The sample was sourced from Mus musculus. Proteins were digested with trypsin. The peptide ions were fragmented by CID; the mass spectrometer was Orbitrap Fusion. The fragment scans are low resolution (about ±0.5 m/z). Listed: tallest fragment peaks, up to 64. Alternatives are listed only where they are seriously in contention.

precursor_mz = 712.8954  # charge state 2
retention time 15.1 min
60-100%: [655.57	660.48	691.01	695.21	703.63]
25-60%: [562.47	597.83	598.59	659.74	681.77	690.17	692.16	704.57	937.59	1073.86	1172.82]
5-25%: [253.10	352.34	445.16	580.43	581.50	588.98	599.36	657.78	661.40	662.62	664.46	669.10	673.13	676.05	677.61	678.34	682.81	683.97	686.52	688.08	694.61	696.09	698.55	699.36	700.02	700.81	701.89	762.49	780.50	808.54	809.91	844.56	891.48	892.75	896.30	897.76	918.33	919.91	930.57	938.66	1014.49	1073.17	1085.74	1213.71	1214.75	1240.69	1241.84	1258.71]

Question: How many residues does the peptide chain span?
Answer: The peptide is 12 residues long.

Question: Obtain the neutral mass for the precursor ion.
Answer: Take the m/z, subtract 1.00728, multiply what remains by 2, and you get 1423.776 Da.

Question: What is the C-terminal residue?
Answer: Lysine, K.

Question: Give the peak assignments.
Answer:
mz,ion
253.10,b2
352.34,b3
655.57,y11++
698.55,b6-H2O
703.63,prec-H2O++
808.54,y7
844.56,b7
937.59,y8
938.66,y8 13C
1073.86,y9
1085.74,b9
1172.82,y10
1213.71,b10
1214.75,b10 13C

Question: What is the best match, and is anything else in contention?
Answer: DHVK(+8.01)EVQQLQGK(+8.01) 99%

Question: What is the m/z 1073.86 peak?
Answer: Assignment for m/z 1073.86: y9, i.e. the last 9 residues (KEVQQLQGK), charge 1+.

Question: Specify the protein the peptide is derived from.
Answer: Ribosome-binding protein 1 (Rrbp1, Q99PL5), residues 971 to 982.